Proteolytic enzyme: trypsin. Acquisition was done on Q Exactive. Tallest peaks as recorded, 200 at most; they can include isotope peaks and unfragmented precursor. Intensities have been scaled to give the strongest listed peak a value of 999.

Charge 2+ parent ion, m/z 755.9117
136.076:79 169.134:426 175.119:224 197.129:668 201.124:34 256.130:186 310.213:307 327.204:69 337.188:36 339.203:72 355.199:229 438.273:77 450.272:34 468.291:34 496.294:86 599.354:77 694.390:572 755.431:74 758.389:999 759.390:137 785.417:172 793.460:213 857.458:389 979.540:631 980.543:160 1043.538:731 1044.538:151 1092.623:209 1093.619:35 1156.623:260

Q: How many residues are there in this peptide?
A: 13 residues long.

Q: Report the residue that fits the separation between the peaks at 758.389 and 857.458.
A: It works out to 99.069, which fits valine (V) (residue mass 99.068).

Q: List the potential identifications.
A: SAPVIWVPEM[Oxidation]LPR (confidence 99%)

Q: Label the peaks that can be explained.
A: 169.134 -> internal PV-CO, 175.119 -> y1, 197.129 -> internal PV, 256.130 -> b3, 310.213 -> internal PVI, 327.204 -> a4, 337.188 -> b4-H2O, 355.199 -> b4, 450.272 -> b5-H2O, 468.291 -> y4-CH4SO, 496.294 -> internal PVIW, 694.390 -> y6-CH4SO, 758.389 -> y6, 759.390 -> y6 13C, 793.460 -> y7-CH4SO, 857.458 -> y7, 979.540 -> y8-CH4SO, 980.543 -> y8-CH4SO 13C, 1043.538 -> y8, 1044.538 -> y8 13C, 1092.623 -> y9-CH4SO, 1093.619 -> y9-CH4SO 13C, 1156.623 -> y9

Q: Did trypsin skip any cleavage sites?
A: No, none.

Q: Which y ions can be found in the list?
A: y1, y6, y7, y8 and y9.